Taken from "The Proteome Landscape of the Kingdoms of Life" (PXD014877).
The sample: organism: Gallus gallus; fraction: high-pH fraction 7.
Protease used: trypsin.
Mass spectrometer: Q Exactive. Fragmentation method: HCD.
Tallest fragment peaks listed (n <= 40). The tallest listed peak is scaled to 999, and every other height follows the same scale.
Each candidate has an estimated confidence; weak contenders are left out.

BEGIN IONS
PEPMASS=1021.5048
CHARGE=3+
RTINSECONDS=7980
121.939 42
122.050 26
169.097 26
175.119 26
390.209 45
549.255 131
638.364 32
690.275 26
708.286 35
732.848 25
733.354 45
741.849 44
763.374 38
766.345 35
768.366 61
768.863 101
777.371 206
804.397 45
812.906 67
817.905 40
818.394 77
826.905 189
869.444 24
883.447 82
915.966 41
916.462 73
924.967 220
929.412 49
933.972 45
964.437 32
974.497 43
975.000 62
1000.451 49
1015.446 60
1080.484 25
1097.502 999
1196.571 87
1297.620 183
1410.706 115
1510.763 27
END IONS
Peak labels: 175.119 is y1; 390.209 is y3; 766.345 is y6; 929.412 is y7; 1000.451 is y8; 1097.502 is y9; 549.255 is y9++; 1196.571 is y10; 1297.620 is y11; 1410.706 is y12; 708.286 is b6; 1015.446 is b9; 741.849 is b13++; 777.371 is b14++; 826.905 is b15++; 883.447 is b16++; 933.972 is b17++; 1080.484 is y9-NH3; 690.275 is b6-H2O; 732.848 is b13-H2O++; 768.366 is b14-H2O++; 768.863 is b14-NH3++; 817.905 is b15-H2O++; 818.394 is b15-NH3++; 924.967 is b17-H2O++; 974.497 is b18-H2O++; 975.000 is b18-NH3++; 169.097 is int(PA); 638.364 is int(PAK(+57.02)NAV); 733.354 is b13-H2O++ isotope
Suggested sequence: ETAENYLGHPAK(+57.02)NAVITVPAYFNDSQR (confidence 65%)
Precursor neutral mass: 3061.493 Da